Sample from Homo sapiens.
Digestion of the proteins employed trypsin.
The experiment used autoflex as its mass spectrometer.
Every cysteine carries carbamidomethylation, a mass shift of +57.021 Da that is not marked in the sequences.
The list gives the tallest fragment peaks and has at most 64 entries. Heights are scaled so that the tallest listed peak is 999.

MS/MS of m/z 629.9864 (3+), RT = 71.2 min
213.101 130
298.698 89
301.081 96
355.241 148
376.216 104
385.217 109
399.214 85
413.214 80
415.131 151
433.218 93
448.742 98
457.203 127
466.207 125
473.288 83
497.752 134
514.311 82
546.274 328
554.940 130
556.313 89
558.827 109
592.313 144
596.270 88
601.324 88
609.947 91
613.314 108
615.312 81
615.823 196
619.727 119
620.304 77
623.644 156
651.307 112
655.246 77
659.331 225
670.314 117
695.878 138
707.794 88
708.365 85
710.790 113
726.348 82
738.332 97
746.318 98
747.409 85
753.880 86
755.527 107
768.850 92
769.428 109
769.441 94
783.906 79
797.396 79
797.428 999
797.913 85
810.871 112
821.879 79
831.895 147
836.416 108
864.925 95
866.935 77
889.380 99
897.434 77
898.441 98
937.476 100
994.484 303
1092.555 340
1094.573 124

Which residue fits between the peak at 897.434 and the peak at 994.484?
Spacing 97.050 -> proline (P), residue mass 97.053.

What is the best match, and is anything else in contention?
DLRPFPAPPTHWFLGH
P(correct): 99%

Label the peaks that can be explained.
[(213.10, "y2"), (659.33, "y5"), (897.43, "y7"), (994.48, "y8"), (497.75, "y8 2+"), (546.27, "y9 2+"), (385.22, "b3"), (797.43, "b7"), (399.21, "b7 2+"), (708.37, "b12 2+"), (866.94, "b15 2+"), (769.43, "a7"), (413.21, "int PFPA"), (433.22, "int PPTH"), (514.31, "int LRPF")]

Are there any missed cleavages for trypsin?
There are none.

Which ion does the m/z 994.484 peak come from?
The signal at m/z 994.484 is annotated y8: the last 8 residues (PTHWFLGH), charge 1+.

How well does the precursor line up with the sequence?
The deviation from the calculated m/z of 629.9933 is -10.9 ppm.